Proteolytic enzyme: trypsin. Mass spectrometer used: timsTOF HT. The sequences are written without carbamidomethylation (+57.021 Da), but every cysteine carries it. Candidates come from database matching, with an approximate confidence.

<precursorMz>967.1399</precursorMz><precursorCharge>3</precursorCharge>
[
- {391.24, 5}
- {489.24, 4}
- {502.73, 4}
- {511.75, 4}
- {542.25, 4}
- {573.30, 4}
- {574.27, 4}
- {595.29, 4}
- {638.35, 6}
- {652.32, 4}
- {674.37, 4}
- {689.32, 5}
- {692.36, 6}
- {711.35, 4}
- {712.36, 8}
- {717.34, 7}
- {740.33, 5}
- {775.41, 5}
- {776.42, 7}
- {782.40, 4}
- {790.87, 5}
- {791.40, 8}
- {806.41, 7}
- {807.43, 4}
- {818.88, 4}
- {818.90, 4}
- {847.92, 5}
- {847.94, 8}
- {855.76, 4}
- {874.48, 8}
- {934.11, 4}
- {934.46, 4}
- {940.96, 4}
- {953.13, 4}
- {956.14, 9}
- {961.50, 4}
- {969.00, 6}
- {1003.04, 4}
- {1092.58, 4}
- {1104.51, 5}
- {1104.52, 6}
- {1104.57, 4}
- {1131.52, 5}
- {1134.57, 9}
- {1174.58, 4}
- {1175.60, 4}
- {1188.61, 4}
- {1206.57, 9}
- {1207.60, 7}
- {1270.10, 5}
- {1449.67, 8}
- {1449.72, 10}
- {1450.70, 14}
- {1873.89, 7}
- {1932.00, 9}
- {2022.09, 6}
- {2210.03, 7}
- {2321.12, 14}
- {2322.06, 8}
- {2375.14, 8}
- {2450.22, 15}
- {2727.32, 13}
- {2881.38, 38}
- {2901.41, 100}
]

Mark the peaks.
| m/z | ion |
|---|---|
| 502.73 | b9-NH3 2+ |
| 595.29 | y10-NH3 2+ |
| 638.35 | y5 |
| 652.32 | b12-NH3 2+ |
| 692.36 | b6 |
| 717.34 | y12-NH3 2+ |
| 775.41 | y6 |
| 790.87 | b14 2+ |
| 806.41 | b7 |
| 818.90 | y14 2+ |
| 874.48 | y7 |
| 1104.52 | y19 2+ |
| 1131.52 | b20 2+ |
| 1134.57 | b10 |
| 1206.57 | y10 |
| 1449.67 | b13 |
| 1450.70 | y12 |
| 2321.12 | y20 |
| 2375.14 | b21 |
| 2727.32 | y23 |

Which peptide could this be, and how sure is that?
TAYDKINTNLEGEMLNSMVHLYQSK, high, 99%

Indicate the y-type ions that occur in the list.
y5, y6, y7, y10, y12, y14, y19, y20 and y23.

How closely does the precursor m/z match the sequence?
Computed m/z 967.1370, giving +3.0 ppm error.

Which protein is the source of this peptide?
Dipeptidyl-peptidase (D1631_02790, A0A3M7TD27), residues 432 to 456; it is shared, with other genes numbering 1.

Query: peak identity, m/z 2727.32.
The annotation at m/z 2727.32 is y23, which stands for the last 23 residues (YDKINTNLEGEMLNSMVHLYQSK), charge 1+.